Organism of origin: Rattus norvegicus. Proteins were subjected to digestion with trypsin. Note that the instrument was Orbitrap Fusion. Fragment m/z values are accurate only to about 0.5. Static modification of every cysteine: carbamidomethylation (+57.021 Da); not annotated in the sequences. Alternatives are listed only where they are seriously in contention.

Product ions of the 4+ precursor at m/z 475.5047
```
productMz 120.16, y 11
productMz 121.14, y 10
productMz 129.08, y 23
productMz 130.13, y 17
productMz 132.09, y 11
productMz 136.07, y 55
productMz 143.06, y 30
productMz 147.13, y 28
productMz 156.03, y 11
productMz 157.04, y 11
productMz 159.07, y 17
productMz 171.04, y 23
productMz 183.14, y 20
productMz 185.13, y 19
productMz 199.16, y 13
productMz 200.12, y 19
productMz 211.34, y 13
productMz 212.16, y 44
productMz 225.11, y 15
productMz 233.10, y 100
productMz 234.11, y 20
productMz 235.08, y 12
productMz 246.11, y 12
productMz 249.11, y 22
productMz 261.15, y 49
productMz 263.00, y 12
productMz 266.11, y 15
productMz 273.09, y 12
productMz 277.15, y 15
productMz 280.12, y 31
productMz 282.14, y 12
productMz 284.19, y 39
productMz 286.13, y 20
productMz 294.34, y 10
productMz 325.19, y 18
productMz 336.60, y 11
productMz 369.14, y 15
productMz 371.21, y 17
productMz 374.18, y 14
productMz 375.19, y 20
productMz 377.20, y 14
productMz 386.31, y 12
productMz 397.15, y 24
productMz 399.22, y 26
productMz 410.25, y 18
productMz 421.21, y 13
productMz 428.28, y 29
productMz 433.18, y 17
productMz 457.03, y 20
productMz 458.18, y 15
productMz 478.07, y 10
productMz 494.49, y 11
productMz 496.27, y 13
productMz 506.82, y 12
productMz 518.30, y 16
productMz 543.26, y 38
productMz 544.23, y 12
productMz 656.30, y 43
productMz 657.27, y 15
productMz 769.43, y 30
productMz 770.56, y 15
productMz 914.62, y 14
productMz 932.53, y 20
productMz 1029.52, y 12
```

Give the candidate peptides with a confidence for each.
LGLDFPNLPYLIDGSHK
P(correct): 0.99

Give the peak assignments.
120.16 Imm-F, 129.08 y1-H2O, 136.07 Imm-Y, 143.06 a2, 147.13 y1, 171.04 b2, 266.11 b3-H2O or y2-H2O, 284.19 y2 or b3, 371.21 y3, 399.22 b4, 410.25 y4-H2O, 428.28 y4, 518.30 a5, 543.26 y5, 544.23 y5 13C, 656.30 y6, 657.27 y6 13C, 769.43 y7, 770.56 y7 13C, 932.53 y8, 1029.52 y9

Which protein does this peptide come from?
Glutathione S-transferase Mu 2 (Gstm2, P08010), residues 53 to 69; number of other genes with the same peptide: 2.

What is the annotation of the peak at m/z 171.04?
You are looking at b2 at m/z 171.04, which corresponds to the first 2 residues (LG), charge 1+.

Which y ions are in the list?
y1, y3, y4, y5, y6, y7, y8 and y9.